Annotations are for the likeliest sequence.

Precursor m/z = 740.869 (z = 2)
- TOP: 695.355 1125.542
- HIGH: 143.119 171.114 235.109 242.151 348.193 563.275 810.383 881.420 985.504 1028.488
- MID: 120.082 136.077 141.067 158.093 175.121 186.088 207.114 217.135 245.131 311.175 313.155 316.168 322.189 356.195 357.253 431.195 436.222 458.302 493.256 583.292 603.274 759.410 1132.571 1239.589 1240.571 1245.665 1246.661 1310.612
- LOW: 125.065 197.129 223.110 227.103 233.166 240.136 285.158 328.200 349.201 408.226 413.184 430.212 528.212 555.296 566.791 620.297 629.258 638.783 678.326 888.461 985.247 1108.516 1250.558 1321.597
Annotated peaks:
y1 +R 175.121
y2 +F 322.189
y5 +PFE 695.355
y6 +D 810.383
y7 +A 881.420
y8 +F 1028.488
y9 +P 1125.542
y9^2 563.275
y10 +N 1239.589
y10^2 620.297
y11 +A 1310.612
b2 +AV 171.114
b3 +A 242.151
b4 +N 356.195
y1-NH3 158.093
y5-NH3 678.326
y9-NH3 1108.516
b5-NH3 436.222
b6-NH3 583.292
a2 143.119
a4 328.200
internal AN 186.088
internal PF-CO 217.135
internal PF 245.131
internal VAN 285.158
internal PFA 316.168
internal ANPF 430.212
internal PFAD 431.195
imm F 120.082
Putative peptide: AVANPFADPFEFR
Estimated probability: 0.99
Molecular formula: C70H97N17O19 | Matched intensity: 70% | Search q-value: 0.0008 | Source protein: Methylenetetrahydrofolate reductase (SAMN02745219_00964, A0A1M6DLP4) | Position in protein: 161-173 | Measured neutral mass: 1479.723 Da | Specificity: one end was not made by the enzyme

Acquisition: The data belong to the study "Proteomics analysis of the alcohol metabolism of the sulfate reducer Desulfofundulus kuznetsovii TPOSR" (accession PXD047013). Derived from Desulfofundulus sp. TPOSR. Sample conditions: strain: TPOSR (DSM 110707); genome: GCF_011393055.1; material: cells; treatment: methanol (20 mM) as electron donor; time: mid-exponential phase. Digestion enzyme: trypsin. Precursors were fragmented using HCD; instrument: Orbitrap Exploris 480.